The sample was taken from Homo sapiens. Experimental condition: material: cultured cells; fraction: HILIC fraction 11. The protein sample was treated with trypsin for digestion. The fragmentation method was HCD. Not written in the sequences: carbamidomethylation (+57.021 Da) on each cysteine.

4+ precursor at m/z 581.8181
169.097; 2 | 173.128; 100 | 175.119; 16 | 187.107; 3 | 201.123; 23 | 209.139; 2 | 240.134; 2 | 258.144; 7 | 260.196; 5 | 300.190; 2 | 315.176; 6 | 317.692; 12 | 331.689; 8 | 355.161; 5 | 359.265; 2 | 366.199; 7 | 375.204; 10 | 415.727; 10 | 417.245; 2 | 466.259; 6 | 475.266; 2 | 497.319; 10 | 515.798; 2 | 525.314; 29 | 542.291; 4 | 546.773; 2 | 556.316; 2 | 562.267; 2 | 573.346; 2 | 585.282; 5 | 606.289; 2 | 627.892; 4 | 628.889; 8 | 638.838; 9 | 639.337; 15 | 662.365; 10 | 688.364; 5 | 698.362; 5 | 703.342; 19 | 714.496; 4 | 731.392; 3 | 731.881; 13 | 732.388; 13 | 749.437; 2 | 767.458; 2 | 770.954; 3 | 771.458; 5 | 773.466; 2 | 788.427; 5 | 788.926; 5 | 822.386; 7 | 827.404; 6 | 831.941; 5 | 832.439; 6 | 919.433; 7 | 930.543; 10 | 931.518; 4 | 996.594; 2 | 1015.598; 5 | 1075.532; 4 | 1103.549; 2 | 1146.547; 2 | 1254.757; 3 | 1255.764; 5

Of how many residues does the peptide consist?
20 residues long.

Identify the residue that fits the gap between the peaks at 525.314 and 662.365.
Taking the difference yields 137.051, in agreement with histidine (H), residue mass 137.059.

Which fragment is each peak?
175.12 y1 +R
417.25 y3 +LE
573.35 y4 +R
415.73 y6++ +QE
546.77 y8++ +FD
638.84 y10++ +LA
688.36 y11++ +V
731.88 y12++ +S
788.43 y13++ +L
831.94 y14++ +S
315.18 b3 +SAR
525.31 b5 +PL
662.37 b6 +H
331.69 b6++
375.20 b7++ +S
475.27 b9++ +LS
556.32 y4-NH3
1146.55 y9-NH3
731.39 b7-H2O
366.20 b7-H2O++
931.52 b9-H2O
466.26 b9-H2O++
515.80 b10-H2O++
497.32 a5
300.19 int LSV
732.39 y12++ isotope
788.93 y13++ isotope
832.44 y14++ isotope

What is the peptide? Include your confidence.
SARPLHSLSVLAFDQERLER (confidence 99%)